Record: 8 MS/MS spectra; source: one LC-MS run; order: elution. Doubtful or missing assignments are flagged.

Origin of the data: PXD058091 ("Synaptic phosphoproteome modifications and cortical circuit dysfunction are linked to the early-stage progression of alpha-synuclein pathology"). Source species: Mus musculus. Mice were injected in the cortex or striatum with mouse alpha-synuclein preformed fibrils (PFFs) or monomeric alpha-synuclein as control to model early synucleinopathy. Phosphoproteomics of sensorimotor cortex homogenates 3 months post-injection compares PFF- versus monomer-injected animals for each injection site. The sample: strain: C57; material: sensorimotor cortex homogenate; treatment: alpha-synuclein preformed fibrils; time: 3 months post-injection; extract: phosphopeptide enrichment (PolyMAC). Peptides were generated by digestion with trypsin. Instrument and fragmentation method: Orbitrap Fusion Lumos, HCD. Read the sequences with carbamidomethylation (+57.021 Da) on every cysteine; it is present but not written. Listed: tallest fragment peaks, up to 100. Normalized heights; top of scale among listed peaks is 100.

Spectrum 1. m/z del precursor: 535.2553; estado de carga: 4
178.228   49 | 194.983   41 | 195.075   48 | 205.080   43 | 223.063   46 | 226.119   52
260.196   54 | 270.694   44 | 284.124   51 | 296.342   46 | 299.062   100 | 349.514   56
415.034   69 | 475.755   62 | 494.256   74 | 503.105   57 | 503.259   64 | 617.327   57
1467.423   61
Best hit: no peptide assigned

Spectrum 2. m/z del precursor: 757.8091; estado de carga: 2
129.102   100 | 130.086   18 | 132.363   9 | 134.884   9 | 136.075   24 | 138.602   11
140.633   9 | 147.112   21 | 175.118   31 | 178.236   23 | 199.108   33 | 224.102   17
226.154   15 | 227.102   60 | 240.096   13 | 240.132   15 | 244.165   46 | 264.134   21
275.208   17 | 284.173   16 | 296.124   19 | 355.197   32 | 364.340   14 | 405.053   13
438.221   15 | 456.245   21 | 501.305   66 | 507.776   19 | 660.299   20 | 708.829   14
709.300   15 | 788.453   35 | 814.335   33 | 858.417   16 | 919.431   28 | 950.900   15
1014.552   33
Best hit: none found

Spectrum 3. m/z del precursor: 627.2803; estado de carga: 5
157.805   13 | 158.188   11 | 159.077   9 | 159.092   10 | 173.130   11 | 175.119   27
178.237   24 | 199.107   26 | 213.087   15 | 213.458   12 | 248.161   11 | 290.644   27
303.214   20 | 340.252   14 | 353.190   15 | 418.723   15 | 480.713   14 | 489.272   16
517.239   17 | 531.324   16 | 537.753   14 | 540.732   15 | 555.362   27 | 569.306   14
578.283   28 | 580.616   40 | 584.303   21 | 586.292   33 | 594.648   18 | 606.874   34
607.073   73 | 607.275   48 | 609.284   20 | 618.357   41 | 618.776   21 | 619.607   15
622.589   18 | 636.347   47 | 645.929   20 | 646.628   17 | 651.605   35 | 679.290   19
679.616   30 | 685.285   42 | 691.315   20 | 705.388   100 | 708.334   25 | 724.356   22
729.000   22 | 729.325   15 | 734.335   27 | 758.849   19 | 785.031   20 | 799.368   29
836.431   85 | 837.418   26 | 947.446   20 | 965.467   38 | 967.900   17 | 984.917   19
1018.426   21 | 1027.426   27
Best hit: unknown

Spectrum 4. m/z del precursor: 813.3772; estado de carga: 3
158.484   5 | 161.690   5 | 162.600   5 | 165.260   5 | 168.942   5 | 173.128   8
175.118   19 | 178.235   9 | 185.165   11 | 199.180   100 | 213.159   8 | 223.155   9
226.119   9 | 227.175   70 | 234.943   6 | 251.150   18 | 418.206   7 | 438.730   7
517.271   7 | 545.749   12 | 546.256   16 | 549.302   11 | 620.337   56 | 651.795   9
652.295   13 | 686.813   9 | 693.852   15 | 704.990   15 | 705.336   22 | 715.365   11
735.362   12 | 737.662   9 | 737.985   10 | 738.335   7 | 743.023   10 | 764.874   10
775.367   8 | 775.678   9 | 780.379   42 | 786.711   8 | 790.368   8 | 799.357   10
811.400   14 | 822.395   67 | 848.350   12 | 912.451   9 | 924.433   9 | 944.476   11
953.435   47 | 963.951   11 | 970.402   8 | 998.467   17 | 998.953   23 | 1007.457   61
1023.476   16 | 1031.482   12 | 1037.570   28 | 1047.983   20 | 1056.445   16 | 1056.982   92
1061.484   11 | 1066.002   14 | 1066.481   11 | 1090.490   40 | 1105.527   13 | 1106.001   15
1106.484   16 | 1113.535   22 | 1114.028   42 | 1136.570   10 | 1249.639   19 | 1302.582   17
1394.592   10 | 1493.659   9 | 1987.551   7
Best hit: none found

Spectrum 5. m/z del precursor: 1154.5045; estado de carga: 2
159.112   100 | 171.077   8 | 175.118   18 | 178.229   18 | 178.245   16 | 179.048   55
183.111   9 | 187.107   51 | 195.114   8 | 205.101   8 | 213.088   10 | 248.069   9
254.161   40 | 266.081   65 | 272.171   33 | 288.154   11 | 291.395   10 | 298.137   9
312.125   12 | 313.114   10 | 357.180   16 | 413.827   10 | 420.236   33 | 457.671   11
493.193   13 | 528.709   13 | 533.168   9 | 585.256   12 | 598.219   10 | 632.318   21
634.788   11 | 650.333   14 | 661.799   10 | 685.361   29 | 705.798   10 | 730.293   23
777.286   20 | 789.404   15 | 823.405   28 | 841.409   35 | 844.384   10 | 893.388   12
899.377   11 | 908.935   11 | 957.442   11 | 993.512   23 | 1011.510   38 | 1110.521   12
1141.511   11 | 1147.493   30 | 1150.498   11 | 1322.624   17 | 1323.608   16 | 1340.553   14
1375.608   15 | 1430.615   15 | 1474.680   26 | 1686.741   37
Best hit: no confident match

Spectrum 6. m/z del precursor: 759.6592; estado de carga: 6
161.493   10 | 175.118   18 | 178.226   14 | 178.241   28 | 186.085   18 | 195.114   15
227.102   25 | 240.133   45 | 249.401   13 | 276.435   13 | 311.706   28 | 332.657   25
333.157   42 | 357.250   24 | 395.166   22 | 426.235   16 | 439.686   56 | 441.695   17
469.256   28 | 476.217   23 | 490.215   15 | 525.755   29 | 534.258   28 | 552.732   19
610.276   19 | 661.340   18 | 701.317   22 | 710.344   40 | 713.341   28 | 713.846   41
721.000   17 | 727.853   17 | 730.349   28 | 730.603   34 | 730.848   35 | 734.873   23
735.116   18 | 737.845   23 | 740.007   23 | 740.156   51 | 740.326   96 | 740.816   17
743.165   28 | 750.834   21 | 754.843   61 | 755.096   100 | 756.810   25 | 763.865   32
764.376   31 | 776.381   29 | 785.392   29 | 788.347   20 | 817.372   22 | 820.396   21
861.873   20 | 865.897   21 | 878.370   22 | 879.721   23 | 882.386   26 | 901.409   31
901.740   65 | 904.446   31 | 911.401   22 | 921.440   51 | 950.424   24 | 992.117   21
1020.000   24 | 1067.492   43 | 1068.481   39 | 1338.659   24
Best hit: unassigned

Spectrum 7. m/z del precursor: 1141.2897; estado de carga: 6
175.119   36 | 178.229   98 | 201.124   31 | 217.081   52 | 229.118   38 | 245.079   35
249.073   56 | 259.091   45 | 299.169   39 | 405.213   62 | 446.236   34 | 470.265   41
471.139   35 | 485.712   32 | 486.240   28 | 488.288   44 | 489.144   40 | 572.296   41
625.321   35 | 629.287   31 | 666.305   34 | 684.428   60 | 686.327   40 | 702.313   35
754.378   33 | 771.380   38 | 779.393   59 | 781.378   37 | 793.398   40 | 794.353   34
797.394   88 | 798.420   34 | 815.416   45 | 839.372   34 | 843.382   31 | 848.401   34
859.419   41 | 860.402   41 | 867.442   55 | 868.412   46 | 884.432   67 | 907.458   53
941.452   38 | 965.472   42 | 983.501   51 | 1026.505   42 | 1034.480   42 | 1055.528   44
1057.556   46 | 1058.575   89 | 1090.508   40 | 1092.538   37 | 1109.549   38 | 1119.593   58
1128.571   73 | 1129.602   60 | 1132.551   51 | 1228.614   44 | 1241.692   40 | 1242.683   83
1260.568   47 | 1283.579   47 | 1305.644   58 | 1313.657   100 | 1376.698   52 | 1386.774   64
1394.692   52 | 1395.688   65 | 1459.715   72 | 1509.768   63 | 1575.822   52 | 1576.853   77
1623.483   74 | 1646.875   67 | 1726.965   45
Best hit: not identified

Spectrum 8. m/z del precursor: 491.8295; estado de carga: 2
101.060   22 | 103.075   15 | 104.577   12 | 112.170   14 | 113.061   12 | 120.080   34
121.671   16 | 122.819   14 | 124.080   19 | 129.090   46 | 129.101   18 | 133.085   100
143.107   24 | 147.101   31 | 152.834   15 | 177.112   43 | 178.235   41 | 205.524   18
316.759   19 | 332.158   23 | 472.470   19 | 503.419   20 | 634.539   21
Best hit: KPKRNVLK (confidence 60%)
Labelled peaks:
mz,ion
129.101,y1-H2O